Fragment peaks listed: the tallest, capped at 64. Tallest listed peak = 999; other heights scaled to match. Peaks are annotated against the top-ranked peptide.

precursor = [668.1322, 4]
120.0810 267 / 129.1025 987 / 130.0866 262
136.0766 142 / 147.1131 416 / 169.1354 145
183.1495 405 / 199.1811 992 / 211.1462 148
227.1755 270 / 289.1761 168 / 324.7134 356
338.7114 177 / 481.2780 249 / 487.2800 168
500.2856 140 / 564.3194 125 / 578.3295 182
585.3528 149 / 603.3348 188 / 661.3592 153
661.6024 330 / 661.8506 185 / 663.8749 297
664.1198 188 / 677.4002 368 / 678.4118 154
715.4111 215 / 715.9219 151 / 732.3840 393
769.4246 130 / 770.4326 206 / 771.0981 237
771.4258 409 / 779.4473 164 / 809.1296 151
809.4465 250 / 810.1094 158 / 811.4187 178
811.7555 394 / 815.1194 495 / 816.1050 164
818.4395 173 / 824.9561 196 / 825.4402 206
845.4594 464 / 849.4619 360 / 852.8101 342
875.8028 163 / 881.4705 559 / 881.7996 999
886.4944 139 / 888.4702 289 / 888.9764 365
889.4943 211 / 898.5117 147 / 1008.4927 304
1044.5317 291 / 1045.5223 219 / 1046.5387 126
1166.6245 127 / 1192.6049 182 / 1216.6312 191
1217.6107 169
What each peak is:
mz,ion
129.10,y1-H2O
130.09,y1-NH3
147.11,y1
199.18,a2
227.18,b2
487.28,y8++
500.29,b8++
603.33,y5
663.87,prec-NH3++++
664.12,prec-NH3++++ isotope
677.40,b11++
715.41,y12++
732.38,y6
770.43,y13-H2O++
771.10,b19+++
771.43,b19+++ isotope
779.45,y13++
815.12,y20+++
845.46,y7
852.81,y21+++
881.47,b7-NH3
886.49,y15++
898.51,b7
Sequences that fit:
- LLEEREKTIQLTLEKLEEDLVK - 99%
Mods: none; Elemental formula: C118H205N29O40; Calculated monoisotopic mass: 2668.4899 Da; Mass error: +3.7 ppm; Matched intensity: 46%; Backbone bonds with an ion: 13 of 21; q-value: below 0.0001; Source protein: A-type ATP synthase subunit E (atpE, Q6LYF0); Position in protein: 74-95; Organism: Methanococcus maripaludis; Measured neutral mass: 2668.500 Da; Residues the ladder does not order: E3-K7, T12-E14, E18-D19, L20-V21

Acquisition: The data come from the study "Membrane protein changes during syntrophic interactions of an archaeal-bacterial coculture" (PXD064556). Species listed for the study: Nitratidesulfovibrio vulgaris str. Hildenborough and Methanococcus maripaludis S2. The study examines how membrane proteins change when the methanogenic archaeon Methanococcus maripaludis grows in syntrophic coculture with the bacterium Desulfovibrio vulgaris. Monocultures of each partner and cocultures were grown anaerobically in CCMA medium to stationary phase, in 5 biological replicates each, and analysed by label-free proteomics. Experimental condition: treatment: monoculture; material: whole cells; medium: CCMA medium, anaerobic, 37 °C; time: stationary phase. Digestion: trypsin. Instrument and fragmentation method: Orbitrap Exploris 480, HCD.